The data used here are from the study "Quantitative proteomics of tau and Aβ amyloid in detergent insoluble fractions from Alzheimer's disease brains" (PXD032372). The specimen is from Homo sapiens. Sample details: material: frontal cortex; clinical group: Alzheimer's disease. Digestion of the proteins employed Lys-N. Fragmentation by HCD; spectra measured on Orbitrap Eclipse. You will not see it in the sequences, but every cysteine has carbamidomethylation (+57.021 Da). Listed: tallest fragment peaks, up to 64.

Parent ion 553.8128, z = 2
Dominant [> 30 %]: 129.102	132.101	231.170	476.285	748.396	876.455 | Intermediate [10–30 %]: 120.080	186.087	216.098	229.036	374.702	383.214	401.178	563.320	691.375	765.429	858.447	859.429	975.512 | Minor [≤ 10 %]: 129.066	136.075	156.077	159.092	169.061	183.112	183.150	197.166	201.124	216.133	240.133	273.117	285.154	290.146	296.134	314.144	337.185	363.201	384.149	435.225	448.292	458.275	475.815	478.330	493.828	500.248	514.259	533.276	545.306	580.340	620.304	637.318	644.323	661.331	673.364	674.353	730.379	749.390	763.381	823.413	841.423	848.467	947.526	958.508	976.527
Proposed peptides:
1. KSFLSQGQVL (prob. 99%)
Elemental formula: C50H83N13O15; Monoisotopic mass: 1105.6132 Da; Mass error: -1.9 ppm; Bond coverage: 8 of 9; Precursor neutral mass: 1105.611 Da
Annotated peaks:
120.08,Imm-F
132.10,y1
183.11,internal-LS-H2O
186.09,internal-QG
201.12,internal-LS
216.10,internal-SQ
216.13,b2
231.17,y2
273.12,internal-SQG
285.15,internal-GQV
314.14,internal-QGQ
337.19,b6-H2O^2+
363.20,b3
374.70,b7^2+
401.18,internal-SQGQ
435.23,internal-SFLS
448.29,a4
458.28,b4-H2O
476.29,b4
563.32,b5
673.36,b6-H2O
674.35,b6-NH3
691.38,b6
730.38,b7-H2O
748.40,b7
858.45,b8-H2O
859.43,b8-NH3
876.46,b8